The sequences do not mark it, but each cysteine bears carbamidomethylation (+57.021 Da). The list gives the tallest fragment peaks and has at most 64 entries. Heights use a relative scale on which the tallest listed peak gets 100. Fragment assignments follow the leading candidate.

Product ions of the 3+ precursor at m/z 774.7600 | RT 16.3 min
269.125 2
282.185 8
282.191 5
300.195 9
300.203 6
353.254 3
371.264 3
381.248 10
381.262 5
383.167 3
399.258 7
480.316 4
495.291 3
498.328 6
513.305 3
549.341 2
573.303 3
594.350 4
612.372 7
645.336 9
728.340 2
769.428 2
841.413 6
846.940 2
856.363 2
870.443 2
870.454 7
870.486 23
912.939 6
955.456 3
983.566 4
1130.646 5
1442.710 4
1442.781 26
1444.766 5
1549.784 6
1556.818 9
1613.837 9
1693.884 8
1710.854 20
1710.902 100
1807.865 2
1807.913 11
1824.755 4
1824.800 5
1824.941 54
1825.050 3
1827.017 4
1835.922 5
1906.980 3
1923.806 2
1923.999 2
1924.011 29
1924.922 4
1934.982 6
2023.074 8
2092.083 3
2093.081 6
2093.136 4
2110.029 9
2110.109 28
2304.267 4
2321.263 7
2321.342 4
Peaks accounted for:
- y5, 645.336
- y7, 870.486
- y8, 983.566
- y9, 1130.646
- y13, 1442.781
- y14, 1556.818
- y15, 1613.837
- y16, 1710.902
- y17, 1824.941
- y18, 1924.011
- y19, 2023.074
- y20, 2110.109
- b3, 300.195
- b4, 399.258
- b5, 498.328
- b6, 612.372
- y16-NH3, 1693.884
- y16-H2O++, 846.940
- y17-NH3, 1807.913
- y18-NH3, 1906.980
- y20-H2O, 2092.083
- y20-NH3, 2093.081
- b3-H2O, 282.185
- b4-H2O, 381.248
- b5-H2O, 480.316
- a4, 371.264
- internal-NPG, 269.125
- internal-NPGN, 383.167
- internal-PSGAFI, 573.303
Proposed sequence: LVSVVNPGNPSGAFIPKPMLER
How sure: 99%
Modified residues: none | Theoretical neutral mass: 2321.2566 Da | Mass error: +0.7 ppm | Matched intensity: 71% | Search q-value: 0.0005 | Organism: Oryza sativa | Observed mass: 2321.258 Da | Stretches of unproven order: L1-V2, P10-A13, P16-K17, P18-R22

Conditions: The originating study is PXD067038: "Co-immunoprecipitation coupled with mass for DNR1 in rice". The sample analysed here came from Oryza sativa. The sample: strain: Zhonghua 11; genotype: pAct::DNR1-Flag transgenic; treatment: anti-Flag co-immunoprecipitation of DNR1-Flag; extract: anti-Flag immunoprecipitate, gel band. The digestion used trypsin. Fragmentation by CID; spectra measured on autoflex.